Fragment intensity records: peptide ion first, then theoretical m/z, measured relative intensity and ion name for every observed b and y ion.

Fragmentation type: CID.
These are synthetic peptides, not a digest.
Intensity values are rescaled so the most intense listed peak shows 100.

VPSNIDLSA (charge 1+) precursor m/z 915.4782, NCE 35
398.2034   8 [b_4+]
511.2875   36 [b_5+]
626.3144   70 [b_6+]
632.3250   4 [y_6+]
719.3570   3 [y_7+]
739.3985   100 [b_7+]
816.4098   37 [y_8+]
826.4305   46 [b_8+]

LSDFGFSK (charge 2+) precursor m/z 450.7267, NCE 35
147.1128   2 [y_1+]
201.1234   25 [b_2+]
234.1448   5 [y_2+]
316.1503   7 [b_3+]
381.2133   2 [y_3+]
438.2347   14 [y_4+]
463.2187   3 [b_4+]
585.3031   19 [y_5+]
667.3086   4 [b_6+]
700.3301   100 [y_6+]
754.3406   3 [b_7+]
787.3621   45 [y_7+]

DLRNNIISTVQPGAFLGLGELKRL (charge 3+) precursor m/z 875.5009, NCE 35
288.2030   4 [y_2+]
363.6983   4 [b_6++]
416.2980   6 [y_3+]
420.2403   6 [b_7++]
443.2794   6 [y_8++]
499.8215   6 [y_9++]
514.2802   2 [b_9++]
529.3820   11 [y_4+]
573.3557   7 [y_10++]
608.8743   4 [y_11++]
613.3052   11 [b_5+]
637.3850   4 [y_12++]
658.4246   7 [y_5+]
676.3701   6 [b_12++]
685.9114   67 [y_13++]
715.4461   41 [y_6+]
726.3893   31 [b_6+]
740.3994   19 [b_14++]
749.9407   7 [y_14++]
799.4749   6 [y_15++]
813.9335   7 [b_15++]
828.5302   13 [y_7+]
839.4734   43 [b_7+]
849.9987   4 [y_16++]
885.5516   65 [y_8+]
893.5147   7 [y_17++]
898.9863   4 [b_17++]
926.5054   11 [b_8+]
950.0568   7 [y_18++]
955.5283   6 [b_18++]
984.0391   2 [b_19++]
998.6357   30 [y_9+]
1006.5988   2 [y_19++]
1027.5531   17 [b_9+]
1063.6202   2 [y_20++]
1120.6417   4 [y_21++]
1126.6215   37 [b_10+]
1145.7041   24 [y_10+]
1216.7412   7 [y_11+]
1254.6801   81 [b_11+]
1255.2343   43 [y_23++]
1273.7627   11 [y_12+]
1370.8154   100 [y_13+]
1479.7914   4 [b_14+]
1498.8740   13 [y_14+]

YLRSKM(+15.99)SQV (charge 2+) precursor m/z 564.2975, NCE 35
277.1547   12 [b_2+]
433.2558   62 [b_3+]
441.7287   12 [b_7++]
480.2122   38 [y_4+]
482.7658   75 [y_8++]
505.7580   100 [b_8++]
648.3828   50 [b_5+]
695.3392   25 [y_6+]
795.4182   50 [b_6+]
851.4404   25 [y_7+]

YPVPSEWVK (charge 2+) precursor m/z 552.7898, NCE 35
261.1234   20 [b_2+]
360.1918   16 [b_3+]
373.1976   9 [y_6++]
422.7318   13 [y_7++]
432.2605   2 [y_3+]
471.2582   11 [y_8++]
544.2766   5 [b_5+]
648.3351   3 [y_5+]
673.3192   2 [b_6+]
745.3879   100 [y_6+]
844.4564   24 [y_7+]
941.5091   4 [y_8+]
958.4669   4 [b_8+]

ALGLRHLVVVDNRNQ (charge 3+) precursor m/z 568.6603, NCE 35
185.1284   2 [b_2+]
324.7007   4 [b_6++]
373.1830   4 [y_6++]
381.2427   43 [b_7++]
417.2205   31 [y_3+]
422.7172   7 [y_7++]
430.7769   96 [b_8++]
472.2514   2 [y_8++]
480.3111   100 [b_9++]
511.3351   1 [b_5+]
528.7935   2 [y_9++]
529.8453   41 [b_10++]
531.2634   29 [y_4+]
587.3588   29 [b_11++]
644.3802   3 [b_12++]
646.2903   48 [y_5+]
648.3940   15 [b_6+]
675.3735   3 [y_11++]
722.4308   6 [b_13++]
731.9155   2 [y_12++]
745.3588   56 [y_6+]
760.4262   42 [y_13++]
761.4781   17 [b_7+]
779.4523   17 [b_14++]
844.4272   51 [y_7+]
860.5465   13 [b_8+]
943.4955   9 [y_8+]
959.6149   5 [b_9+]

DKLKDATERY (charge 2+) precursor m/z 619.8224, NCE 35
182.0812   4 [y_1+]
244.1292   9 [b_2+]
338.1823   9 [y_2+]
357.2133   24 [b_3+]
441.7194   5 [y_7++]
467.2249   8 [y_3+]
485.3082   13 [b_4+]
498.2614   13 [y_8++]
529.2855   45 [b_9++]
562.3090   100 [y_9++]
568.2725   11 [y_4+]
600.3351   9 [b_5+]
639.3097   42 [y_5+]
671.3723   2 [b_6+]
754.3366   71 [y_6+]
772.4199   2 [b_7+]
882.4316   52 [y_7+]
901.4625   5 [b_8+]
995.5156   31 [y_8+]
1057.5636   6 [b_9+]

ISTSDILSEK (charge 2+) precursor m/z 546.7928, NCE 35
201.1234   17 [b_2+]
363.1874   24 [y_3+]
446.7347   14 [y_8++]
476.2715   10 [y_4+]
504.2300   7 [b_5+]
589.3555   10 [y_5+]
617.3141   3 [b_6+]
704.3825   14 [y_6+]
730.3981   10 [b_7+]
791.4146   28 [y_7+]
892.4622   100 [y_8+]
979.4942   31 [y_9+]

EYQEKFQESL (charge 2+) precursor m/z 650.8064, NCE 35
219.1339   33 [y_2+]
293.1132   7 [b_2+]
348.1765   19 [y_3+]
413.1925   1 [b_6++]
421.1718   9 [b_3+]
476.2351   19 [y_4+]
477.2218   3 [b_7++]
504.7535   21 [y_8++]
541.7431   9 [b_8++]
550.2144   15 [b_4+]
585.2591   100 [b_9++]
586.2852   18 [y_9++]
623.3035   55 [y_5+]
678.3093   10 [b_5+]
751.3985   37 [y_6+]
825.3777   7 [b_6+]
880.4411   41 [y_7+]
953.4363   28 [b_7+]
1008.4996   19 [y_8+]
1082.4789   32 [b_8+]
1169.5110   3 [b_9+]

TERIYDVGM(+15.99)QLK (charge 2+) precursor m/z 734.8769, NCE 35
260.1969   3 [y_2+]
387.1987   7 [b_3+]
500.2827   7 [b_4+]
592.3123   10 [y_5+]
605.2820   7 [b_10++]
619.8317   14 [y_10++]
661.8241   7 [b_11++]
663.3461   14 [b_5+]
691.3807   69 [y_6+]
778.3730   100 [b_6+]
806.4077   14 [y_7+]
877.4414   17 [b_7+]
934.4629   3 [b_8+]
1081.4983   3 [b_9+]
1082.5551   3 [y_9+]
1209.5569   7 [b_10+]
1322.6409   10 [b_11+]

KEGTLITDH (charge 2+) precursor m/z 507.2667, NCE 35
156.0768   24 [y_1+]
258.1448   7 [b_2+]
271.1037   13 [y_2+]
372.1514   41 [y_3+]
416.2140   4 [b_4+]
485.2354   43 [y_4+]
529.2980   7 [b_5+]
598.3195   17 [y_5+]
642.3821   30 [b_6+]
699.3672   7 [y_6+]
743.4298   15 [b_7+]
756.3887   70 [y_7+]
858.4567   83 [b_8+]
885.4312   100 [y_8+]